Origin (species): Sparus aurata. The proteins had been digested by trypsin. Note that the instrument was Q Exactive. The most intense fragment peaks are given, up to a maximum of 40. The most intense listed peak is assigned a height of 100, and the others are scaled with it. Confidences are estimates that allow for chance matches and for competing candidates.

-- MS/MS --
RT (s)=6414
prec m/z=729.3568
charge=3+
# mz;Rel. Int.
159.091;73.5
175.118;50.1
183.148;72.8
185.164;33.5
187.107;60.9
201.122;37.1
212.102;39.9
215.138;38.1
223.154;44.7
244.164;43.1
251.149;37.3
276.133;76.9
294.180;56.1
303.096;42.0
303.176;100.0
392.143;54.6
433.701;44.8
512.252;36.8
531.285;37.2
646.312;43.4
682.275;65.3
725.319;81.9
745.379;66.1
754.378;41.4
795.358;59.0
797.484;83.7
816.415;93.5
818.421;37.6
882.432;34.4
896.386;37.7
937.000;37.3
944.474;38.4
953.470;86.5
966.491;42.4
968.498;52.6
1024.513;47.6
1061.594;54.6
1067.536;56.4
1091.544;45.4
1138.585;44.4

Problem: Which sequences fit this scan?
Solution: HATQDELAASAFQAVDLDQR
Posterior probability: 0.99

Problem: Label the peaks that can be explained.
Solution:
303.176: y2
816.415: y7
745.379: y6
682.275: b6
795.358: b7
175.118: y1
1091.544: y9
433.701: b8++
646.312: y5
944.474: y8
531.285: y4

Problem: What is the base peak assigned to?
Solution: m/z 303.176 corresponds to y2, i.e. the last 2 residues (QR), charge 1+.

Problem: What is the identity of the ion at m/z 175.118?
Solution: mz=175.118; ion=y1; description=the last residue (R), charge 1+

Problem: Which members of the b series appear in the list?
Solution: b6, b7 and b8.